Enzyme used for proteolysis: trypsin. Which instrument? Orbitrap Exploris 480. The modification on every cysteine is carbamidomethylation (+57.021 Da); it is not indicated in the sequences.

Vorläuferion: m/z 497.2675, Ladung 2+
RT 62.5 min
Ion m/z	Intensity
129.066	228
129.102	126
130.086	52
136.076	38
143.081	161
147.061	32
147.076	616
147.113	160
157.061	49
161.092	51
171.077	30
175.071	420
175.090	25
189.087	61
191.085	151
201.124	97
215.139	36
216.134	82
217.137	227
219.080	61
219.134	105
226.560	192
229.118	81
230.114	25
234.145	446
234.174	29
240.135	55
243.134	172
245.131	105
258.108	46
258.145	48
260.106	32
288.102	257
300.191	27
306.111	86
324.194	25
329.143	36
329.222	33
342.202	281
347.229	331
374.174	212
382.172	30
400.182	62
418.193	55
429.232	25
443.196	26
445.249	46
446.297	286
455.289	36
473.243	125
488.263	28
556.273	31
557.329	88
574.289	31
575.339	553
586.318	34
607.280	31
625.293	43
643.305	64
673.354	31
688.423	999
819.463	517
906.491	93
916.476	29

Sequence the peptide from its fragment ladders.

Precursor m/z 497.2675 at 2+ works out to 992.520 Da neutral mass.

Here is the y series, read from the C-terminus and starting from water plus a proton (19.018):
y1 147.113: +128.095 = K
y2 234.145: +87.032 = S
y3 347.229: +113.084 = L/I
y4 446.297: +99.068 = V
y5 575.339: +129.042 = E
y6 688.423: +113.084 = L/I
y7 819.463: +131.040 = M
y8 906.491: +87.028 = S
What is left from the last y ion to MH+: 87.04 = S

b ladder, starting at 1.007 for a proton, read from the N-terminus:
b2 175.071: +174.064 = possibly S + S
b3 306.111: +131.040 = M

Match: SSMLEVLSK, calculated mass 992.521 Da. Caveat: nothing in these steps tells L from I.

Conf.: 99%
Ions assigned:
688.423 y6
147.076 a2
575.339 y5
819.463 y7
234.145 y2
175.071 b2
347.229 y3
446.297 y4
342.202 internal-LEV
288.102 b3-H2O
217.137 internal-ML-CO
374.174 internal-MLE
243.134 internal-LE
147.113 y1
191.085 internal-SM-CO
129.102 y1-H2O
473.243 internal-MLEV
245.131 internal-ML
201.124 internal-LS
906.491 y8
557.329 y5-H2O
306.111 b3
216.134 y2-H2O
229.118 internal-EV
219.080 internal-SM
130.086 y1-NH3
157.061 b2-H2O
455.289 internal-LEVL
215.139 y4-NH3^2
329.222 y3-H2O
488.263 parent-H2O^2
300.191 internal-VLS
429.232 internal-EVLS
324.194 internal-LEV-H2O